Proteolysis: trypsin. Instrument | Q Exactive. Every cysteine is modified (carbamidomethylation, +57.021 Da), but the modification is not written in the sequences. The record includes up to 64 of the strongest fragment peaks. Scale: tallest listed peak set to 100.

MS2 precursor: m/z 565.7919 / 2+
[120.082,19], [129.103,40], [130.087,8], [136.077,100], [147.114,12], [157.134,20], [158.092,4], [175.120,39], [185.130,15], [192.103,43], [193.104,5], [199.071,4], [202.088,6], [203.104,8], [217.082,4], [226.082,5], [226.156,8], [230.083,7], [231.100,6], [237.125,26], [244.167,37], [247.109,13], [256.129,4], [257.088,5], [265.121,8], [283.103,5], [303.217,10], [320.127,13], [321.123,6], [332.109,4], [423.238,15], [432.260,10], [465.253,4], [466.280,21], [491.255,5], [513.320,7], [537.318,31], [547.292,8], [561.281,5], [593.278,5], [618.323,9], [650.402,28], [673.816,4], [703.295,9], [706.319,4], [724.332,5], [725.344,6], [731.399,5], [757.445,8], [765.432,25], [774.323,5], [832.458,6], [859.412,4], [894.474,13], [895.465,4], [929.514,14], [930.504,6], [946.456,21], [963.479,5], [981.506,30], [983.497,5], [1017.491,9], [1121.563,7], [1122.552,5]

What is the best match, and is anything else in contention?
IASGTNLDDPK 99%

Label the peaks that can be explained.
y(1)	147.114
y(2)	244.167
y(9)	946.456
y(10)	1017.491
b(2)	185.130
y(1)-H2O	129.103
y(1)-NH3	130.087
y(2)-H2O	226.156
a(2)	157.134

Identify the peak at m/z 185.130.
The annotation at m/z 185.130 is b(2), which stands for the first 2 residues (IA), charge 1+.

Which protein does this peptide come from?
ARM repeat superfamily protein (At2g26780, F4IVJ8), residues 267 to 277 (not unique: other genes encoding it, 4).

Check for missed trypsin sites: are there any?
It has none.

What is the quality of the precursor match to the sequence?
Compared with the calculated m/z (565.7880), the error amounts to +6.8 ppm.